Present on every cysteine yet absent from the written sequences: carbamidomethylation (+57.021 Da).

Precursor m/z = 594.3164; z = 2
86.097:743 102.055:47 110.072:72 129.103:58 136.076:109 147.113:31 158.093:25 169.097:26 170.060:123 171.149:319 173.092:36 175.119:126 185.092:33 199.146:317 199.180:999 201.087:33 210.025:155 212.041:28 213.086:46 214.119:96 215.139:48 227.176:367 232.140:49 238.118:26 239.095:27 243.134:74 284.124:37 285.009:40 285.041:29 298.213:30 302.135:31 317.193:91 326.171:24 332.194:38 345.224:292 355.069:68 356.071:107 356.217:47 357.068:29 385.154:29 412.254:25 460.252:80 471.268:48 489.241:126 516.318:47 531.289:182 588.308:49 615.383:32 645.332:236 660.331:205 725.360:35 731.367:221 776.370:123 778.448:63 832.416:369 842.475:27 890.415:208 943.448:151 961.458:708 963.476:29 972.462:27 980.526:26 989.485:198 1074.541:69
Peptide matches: {"IIETAEADLGR": "99%"}
Modified residues: none
Explained intensity: 60%
Organism: Frankia alni
Order not fixed by the main ion series: none
Identified fragments:
a2 199.180
imm(L/I) 86.097
y9 961.458
y8 832.416
b2 227.176
y3 345.224
y7 731.367
y6 660.331
y5 531.289
y9-H2O 943.448
y1 175.119
y4 460.252
int IE 243.134
y10 1074.541
y2 232.140
int IE-CO 215.139
imm(E) 102.055
b3 356.217
int ETA-H2O 284.124
int TA 173.092
int AE 201.087
int ETA 302.135
y1-NH3 158.093
Likely also present: VVVNMGVGDAAR/2 at m/z 594.31, with b2 199.146, b3 298.213, y3 317.193, b4 412.254, y5 489.241, y6 588.308, y7 645.332, y8 776.370, y9 890.415, y10 989.485

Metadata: Species sampled: Frankia alni ACN14a. Sample conditions: strain: ACN14a. The digest was prepared with trypsin. Instrument = Q Exactive.